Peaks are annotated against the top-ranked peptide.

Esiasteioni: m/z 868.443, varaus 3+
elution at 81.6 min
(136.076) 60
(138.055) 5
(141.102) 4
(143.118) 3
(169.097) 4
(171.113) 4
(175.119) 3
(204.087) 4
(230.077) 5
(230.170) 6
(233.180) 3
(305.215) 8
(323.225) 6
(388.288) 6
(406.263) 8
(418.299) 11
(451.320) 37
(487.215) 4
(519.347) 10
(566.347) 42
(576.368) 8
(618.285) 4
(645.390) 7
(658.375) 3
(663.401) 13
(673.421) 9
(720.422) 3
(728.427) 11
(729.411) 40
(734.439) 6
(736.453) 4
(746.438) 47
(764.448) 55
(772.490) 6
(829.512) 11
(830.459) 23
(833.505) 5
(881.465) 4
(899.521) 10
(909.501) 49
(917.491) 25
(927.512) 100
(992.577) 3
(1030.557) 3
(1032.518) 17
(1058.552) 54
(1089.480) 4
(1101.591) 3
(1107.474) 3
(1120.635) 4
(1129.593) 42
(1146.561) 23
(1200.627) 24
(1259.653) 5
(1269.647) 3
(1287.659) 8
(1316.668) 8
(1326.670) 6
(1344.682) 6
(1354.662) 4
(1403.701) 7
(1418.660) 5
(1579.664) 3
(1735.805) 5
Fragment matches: imm Y (136.076), int. IG-CO (143.118), int. IG (171.113), int. ND (230.077), tag ion (305.215), b1+ (406.263), y1+ (451.320), b2+ (519.347), y2+ (566.347), b3+ (576.368), b4-H2O+ (645.390), b4+ (663.401), y3+ (729.411), a5+ (736.453), b5-H2O+ (746.438), b5+ (764.448), y4+ (830.459), a6+ (899.521), b6-H2O+ (909.501), y5+ (917.491), b6+ (927.512), a7+ (1030.557), y6+ (1032.518), b7+ (1058.552), a8+ (1101.591), b8+ (1129.593), y7+ (1146.561), b9+ (1200.627), y8+ (1259.653), b10-H2O+ (1269.647), b10+ (1287.659), y9+ (1316.668), b11-H2O+ (1326.670), b11+ (1344.682), y10+ (1403.701)
Candidate peptides: {"(tmtpro)-TIGSTYMAASGLNDSTYDK(tmtpro)": "99%"}
Mods: a TMTpro tag on the N-terminus and a TMTpro tag on K19
Chemical formula: C100[13C]14H181N23[15N]4O39S
Share of listed intensity explained: 84%
Bond coverage: 18 of 18
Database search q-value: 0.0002
Organism: Rattus norvegicus
Precursor neutral mass: 2602.307 Da

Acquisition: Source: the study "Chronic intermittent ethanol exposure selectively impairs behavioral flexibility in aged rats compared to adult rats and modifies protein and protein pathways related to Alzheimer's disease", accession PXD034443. The material is from Rattus norvegicus. Conditions of this sample: material: hippocampus; time: young adult (8 weeks old at start); tmt mix: ethanol gavage and water gavage rats; fraction: 3. Proteins were cut into peptides with trypsin. Mass spectrometer used: Q Exactive HF.